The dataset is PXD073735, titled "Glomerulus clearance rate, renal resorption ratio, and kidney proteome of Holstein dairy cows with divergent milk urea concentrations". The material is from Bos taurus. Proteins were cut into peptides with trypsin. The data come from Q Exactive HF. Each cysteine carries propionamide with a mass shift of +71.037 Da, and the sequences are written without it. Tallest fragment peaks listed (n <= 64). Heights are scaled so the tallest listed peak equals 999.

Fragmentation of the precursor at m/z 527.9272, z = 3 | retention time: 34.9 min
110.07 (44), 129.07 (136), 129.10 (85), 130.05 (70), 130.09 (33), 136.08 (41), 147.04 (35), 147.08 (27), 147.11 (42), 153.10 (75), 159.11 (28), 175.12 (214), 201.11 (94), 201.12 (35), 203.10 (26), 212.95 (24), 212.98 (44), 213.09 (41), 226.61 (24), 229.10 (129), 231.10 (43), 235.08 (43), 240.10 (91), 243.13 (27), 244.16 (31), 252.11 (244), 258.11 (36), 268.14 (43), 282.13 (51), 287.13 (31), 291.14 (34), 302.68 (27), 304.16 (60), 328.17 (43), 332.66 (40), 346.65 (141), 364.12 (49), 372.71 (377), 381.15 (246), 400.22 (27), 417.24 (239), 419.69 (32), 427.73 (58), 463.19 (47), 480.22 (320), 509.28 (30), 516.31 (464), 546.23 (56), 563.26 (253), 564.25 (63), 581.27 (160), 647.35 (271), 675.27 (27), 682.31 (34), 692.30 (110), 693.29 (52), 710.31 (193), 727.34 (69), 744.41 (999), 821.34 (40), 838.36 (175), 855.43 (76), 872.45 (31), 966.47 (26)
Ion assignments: 175.12 [y1] | 304.16 [y2] | 417.24 [y3] | 516.31 [y4] | 647.35 [y5] | 744.41 [y6] | 372.71 [y6²⁺] | 252.11 [b2] | 381.15 [b3] | 480.22 [b4] | 581.27 [b5] | 291.14 [b5²⁺] | 710.31 [b6] | 838.36 [b7] | 419.69 [b7²⁺] | 287.13 [y2-NH3] | 400.22 [y3-NH3] | 855.43 [y7-NH3] | 427.73 [y7-H2O²⁺] | 235.08 [b2-NH3] | 364.12 [b3-NH3] | 463.19 [b4-NH3] | 563.26 [b5-H2O] | 282.13 [b5-H2O²⁺] | 692.30 [b6-H2O] | 346.65 [b6-H2O²⁺] | 821.34 [b7-NH3] | 682.31 [a6] | 201.11 [int(PM-CO)] | 201.12 [int(VT)] | 203.10 [int(TE-CO)] | 213.09 [int(TE-H2O)] | 229.10 [int(PM)] | 231.10 [int(TE)] | 240.10 [int(EQ-H2O)] | 243.13 [int(LE)] | 258.11 [int(EQ)] | 328.17 [int(PMV)] | 110.07 [H immonium]
Peptide: NHEVTEQPMVLER
Confidence in the match: near certain, 99%
PTMs: none
Molecular formula: C66H108N20O23S
Theoretical neutral mass: 1580.7617 Da
Cleavages seen: 11 of 12
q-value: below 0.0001
From protein: Sulfatase N-terminal domain-containing protein (LOC516494, A0ABI0NMJ8)
Position in protein: 261-273
Taxon: Bos taurus
Precursor neutral mass: 1580.760 Da